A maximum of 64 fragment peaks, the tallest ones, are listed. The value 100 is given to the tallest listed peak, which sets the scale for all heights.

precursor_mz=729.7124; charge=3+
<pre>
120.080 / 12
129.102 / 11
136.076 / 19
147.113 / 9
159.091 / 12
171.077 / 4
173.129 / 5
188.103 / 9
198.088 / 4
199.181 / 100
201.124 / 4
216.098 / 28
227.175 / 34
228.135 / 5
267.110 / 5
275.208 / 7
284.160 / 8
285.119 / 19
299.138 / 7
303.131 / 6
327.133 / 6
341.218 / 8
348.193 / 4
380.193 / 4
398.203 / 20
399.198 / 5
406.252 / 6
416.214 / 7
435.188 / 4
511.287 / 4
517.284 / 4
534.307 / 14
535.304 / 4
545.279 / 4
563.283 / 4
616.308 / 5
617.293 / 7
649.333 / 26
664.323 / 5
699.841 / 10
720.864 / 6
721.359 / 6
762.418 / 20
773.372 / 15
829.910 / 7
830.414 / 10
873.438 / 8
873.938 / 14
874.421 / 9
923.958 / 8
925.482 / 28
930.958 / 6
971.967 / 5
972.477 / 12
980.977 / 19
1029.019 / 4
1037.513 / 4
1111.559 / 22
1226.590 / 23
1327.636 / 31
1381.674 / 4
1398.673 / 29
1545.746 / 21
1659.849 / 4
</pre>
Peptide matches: {"IINTSLFATDWYIDQMKK": "99%"}
PTMs: none
Chemical formula: C101H155N23O29S
Calculated mass: 2186.1082 Da
Error: +3.3 ppm
Bond coverage: 17 of 17
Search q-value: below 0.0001
Protein's organism: Cellulophaga lytica
Observed mass: 2186.115 Da
Residues the ladder does not order: none
Marked peaks:
120.08 Imm-F
129.10 y1-H2O+
136.08 Imm-Y
147.11 y1+
159.09 Imm-W
173.13 int SL-CO
188.10 int NT-CO
198.09 int NT-H2O
199.18 a2+
201.12 int SL
216.10 int NT
227.18 b2+
228.14 int IN
275.21 y2+
285.12 int NTS-H2O
303.13 int NTS
341.22 b3+
348.19 int SLF
406.25 y3+
416.21 int INTS
435.19 int FATD
511.29 b5-H2O+
517.28 y4-NH3+
534.31 y4+
616.31 y15+++
649.33 y5+
664.32 y10++
699.84 y11++
762.42 y6+
773.37 y12++
829.91 y13++
830.41 y13++ 13C
873.44 y14++
873.94 y14++ 13C
923.96 y15++
925.48 y7+
971.97 y16-H2O++
972.48 y16-H2O++ 13C
980.98 y16++
1037.51 y17++
1111.56 y8+
1226.59 y9+
1327.64 y10+
1398.67 y11+
1545.75 y12+

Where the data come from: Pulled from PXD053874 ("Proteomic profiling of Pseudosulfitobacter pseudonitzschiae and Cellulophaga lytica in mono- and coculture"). The study's record names Cellulophaga lytica and Pseudosulfitobacter pseudonitzschiae. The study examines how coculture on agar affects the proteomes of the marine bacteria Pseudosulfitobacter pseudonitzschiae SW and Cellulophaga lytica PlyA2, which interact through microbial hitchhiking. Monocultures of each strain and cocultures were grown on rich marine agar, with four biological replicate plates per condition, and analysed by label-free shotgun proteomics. Proteolysis: trypsin. Tandem mass spectra were obtained on Orbitrap Exploris 480 by means of HCD fragmentation.